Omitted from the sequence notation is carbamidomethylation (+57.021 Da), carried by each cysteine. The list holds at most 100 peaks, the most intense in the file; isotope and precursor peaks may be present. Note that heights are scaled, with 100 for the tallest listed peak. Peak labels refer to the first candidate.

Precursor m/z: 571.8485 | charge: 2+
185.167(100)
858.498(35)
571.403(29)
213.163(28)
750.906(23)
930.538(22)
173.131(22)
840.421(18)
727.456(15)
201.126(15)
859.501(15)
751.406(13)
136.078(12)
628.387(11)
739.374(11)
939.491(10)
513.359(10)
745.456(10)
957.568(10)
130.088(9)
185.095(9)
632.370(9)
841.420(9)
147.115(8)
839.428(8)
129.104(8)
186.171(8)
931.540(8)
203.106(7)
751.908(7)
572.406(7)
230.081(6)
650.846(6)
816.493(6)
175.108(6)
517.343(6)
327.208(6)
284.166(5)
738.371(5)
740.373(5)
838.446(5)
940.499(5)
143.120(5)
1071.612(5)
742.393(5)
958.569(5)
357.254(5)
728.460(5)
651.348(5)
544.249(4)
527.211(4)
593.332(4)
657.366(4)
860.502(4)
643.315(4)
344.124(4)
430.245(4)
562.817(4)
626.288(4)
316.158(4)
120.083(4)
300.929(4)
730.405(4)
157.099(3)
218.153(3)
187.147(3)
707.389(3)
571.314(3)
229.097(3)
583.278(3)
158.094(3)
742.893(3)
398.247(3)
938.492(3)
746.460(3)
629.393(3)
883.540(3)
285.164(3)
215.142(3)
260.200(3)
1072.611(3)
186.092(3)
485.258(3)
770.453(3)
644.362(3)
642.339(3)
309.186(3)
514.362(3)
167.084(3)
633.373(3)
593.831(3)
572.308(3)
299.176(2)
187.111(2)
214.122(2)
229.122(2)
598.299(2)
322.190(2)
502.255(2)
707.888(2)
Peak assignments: 185.167 a2 | 213.163 b2 | 930.538 y9 | 745.456 y7 | 130.088 y1-NH3 | 632.370 y6 | 147.115 y1 | 129.104 y1-H2O | 186.171 a2 M+1 | 931.540 y9 M+1 | 816.493 y8 | 517.343 y5 | 327.208 b3 | 398.247 b4 | 746.460 y7 M+1 | 260.200 y2 | 633.373 y6 M+1 | 299.176 int. NAI
Candidates, best first:
* LVNAIDGSIIK (prob. 99%)
Theoretical neutral mass: 1141.6707 Da
Bond coverage: 7 of 10
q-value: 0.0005
Measured neutral mass: 1141.682 Da
Residues whose order the peaks leave open: L1-V2, G7-I9
Likely interfering peptide: VISLDNNVMVDRPLK [z=3] - 357.254 y3 | 513.359 y4 | 628.387 y5 | 727.456 y6 | 858.498 y7 | 957.568 y8 | 1071.612 y9

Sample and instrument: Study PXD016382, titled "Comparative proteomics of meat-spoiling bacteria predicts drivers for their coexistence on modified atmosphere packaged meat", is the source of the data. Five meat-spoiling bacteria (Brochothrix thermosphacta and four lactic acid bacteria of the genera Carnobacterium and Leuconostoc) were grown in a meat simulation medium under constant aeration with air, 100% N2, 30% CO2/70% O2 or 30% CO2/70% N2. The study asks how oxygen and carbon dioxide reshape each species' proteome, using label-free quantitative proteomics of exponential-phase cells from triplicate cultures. The sample: material: bacterial cells; medium: meat simulation medium; time: exponential growth phase. Digestion: trypsin. Data were collected with HCD fragmentation on Q Exactive HF-X.